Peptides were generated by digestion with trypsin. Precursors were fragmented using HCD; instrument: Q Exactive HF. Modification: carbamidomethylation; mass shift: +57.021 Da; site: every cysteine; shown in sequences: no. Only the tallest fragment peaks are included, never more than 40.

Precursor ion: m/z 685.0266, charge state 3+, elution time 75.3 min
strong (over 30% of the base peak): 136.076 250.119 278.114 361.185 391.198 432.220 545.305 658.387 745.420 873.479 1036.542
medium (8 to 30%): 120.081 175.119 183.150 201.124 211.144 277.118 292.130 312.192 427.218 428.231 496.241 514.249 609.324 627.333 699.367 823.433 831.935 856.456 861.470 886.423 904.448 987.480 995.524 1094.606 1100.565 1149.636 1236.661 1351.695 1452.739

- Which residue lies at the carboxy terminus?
  R, arginine.

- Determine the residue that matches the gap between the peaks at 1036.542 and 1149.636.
  The peaks are 113.094 apart, matching leucine or isoleucine (L/I) with residue mass 113.084.

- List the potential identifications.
  NYIPLTDSIYQSILAGER
Probability correct: 99%

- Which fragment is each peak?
  immonium Y 136.076
y1 175.119
int. IP-CO 183.150
int. SI 201.124
int. IP 211.144
a2 250.119
b2 278.114
int. YQ 292.130
int. PLT 312.192
y3 361.185
b3 391.198
int. PLTD 427.218
y4 432.220
int. PLTDS 514.249
y5 545.305
int. PLTDSI 627.333
y6 658.387
y7 745.420
y15-NH3++ 823.433
y15++ 831.935
y8-NH3 856.456
y8 873.479
b8-H2O 886.423
b8 904.448
y9 1036.542
y10 1149.636
y11 1236.661
y12 1351.695
y13 1452.739

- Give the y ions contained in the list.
  y1, y3, y4, y5, y6, y7, y8, y9, y10, y11, y12, y13 and y15.

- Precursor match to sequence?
  Theoretical m/z = 685.0249, thus error = +2.5 ppm.

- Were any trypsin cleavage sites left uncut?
  No missed sites.